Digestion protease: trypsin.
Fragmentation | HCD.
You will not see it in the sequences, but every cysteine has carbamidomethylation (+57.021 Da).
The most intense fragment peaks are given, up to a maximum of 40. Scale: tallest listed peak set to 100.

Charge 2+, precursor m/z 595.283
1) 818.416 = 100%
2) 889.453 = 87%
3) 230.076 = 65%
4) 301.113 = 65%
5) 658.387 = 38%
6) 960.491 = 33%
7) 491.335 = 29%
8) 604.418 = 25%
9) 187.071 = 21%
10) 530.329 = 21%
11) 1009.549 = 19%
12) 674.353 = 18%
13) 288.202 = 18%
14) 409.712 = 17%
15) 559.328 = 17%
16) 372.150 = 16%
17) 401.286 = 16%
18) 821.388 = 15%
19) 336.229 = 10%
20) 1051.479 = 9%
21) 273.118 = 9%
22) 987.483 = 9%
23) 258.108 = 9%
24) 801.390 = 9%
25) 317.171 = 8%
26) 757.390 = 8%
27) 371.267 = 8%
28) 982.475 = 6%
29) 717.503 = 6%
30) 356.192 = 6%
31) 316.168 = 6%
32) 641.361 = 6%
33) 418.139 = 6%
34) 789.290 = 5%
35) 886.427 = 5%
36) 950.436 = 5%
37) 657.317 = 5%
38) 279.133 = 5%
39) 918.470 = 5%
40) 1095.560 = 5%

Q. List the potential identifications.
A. [Carbamyl]-GEAACQELLR (0.99)

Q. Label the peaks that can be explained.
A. y6 = 818.42; y7 = 889.45; b2 = 230.08; b3 = 301.11; y5 = 658.39; y8 = 960.49; y4 = 530.33; y2 = 288.20; y6^2+ = 409.71; b4 = 372.15; y3 = 401.29; a3 = 273.12; internal QE = 258.11; y6-NH3 = 801.39; y5-NH3 = 641.36; internal CQE = 418.14

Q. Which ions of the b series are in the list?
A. b2, b3 and b4.

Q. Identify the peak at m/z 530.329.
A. That peak, m/z 530.329, is y4: the last 4 residues (ELLR), charge 1+.

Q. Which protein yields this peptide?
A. Nucleolar protein 3 (NOL3, O60936), residues 69 to 78.

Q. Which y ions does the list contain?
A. y2, y3, y4, y5, y6, y7 and y8.